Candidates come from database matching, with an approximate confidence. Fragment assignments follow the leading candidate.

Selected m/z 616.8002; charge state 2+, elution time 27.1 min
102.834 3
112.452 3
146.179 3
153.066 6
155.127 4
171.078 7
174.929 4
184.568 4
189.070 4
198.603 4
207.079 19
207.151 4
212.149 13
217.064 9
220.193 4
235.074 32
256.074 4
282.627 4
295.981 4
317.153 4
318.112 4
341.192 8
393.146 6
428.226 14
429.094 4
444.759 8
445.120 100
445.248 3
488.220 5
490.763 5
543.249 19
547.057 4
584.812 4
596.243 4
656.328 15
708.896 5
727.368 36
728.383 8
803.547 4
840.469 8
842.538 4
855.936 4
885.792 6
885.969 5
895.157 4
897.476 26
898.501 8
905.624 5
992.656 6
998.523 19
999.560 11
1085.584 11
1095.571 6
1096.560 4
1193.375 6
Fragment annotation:
727.368 → y7
235.074 → b2
897.476 → y9
207.079 → a2
998.523 → y10
543.249 → y5
656.328 → y6
428.226 → y4
212.149 → y2
217.064 → b2-H2O
840.469 → y8
341.192 → y3
171.078 → b2-CH4SO
393.146 → b4
488.220 → b5-H2O
490.763 → y10-H2O++
155.127 → y1
318.112 → b3-H2O
Sequence: M[+15.9949]STGLALDSEGK[+8.0142]
How sure: almost certain
Modifications: oxidation on M1 and a heavy SILAC label on K12
Chemical formula: C43[13C]6H85N11[15N]2O21S
Bonds covered: 10 of 11
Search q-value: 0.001
Protein: Uncharacterized protein YncE (yncE, P76116)
Position in protein: 186-197
Order not shown by the fragments: M1-S2

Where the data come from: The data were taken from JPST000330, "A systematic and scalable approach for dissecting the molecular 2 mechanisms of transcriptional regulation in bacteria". Sample organism: Escherichia coli. Peptides were generated by digestion with trypsin. These are HCD spectra acquired on LTQ Orbitrap Elite.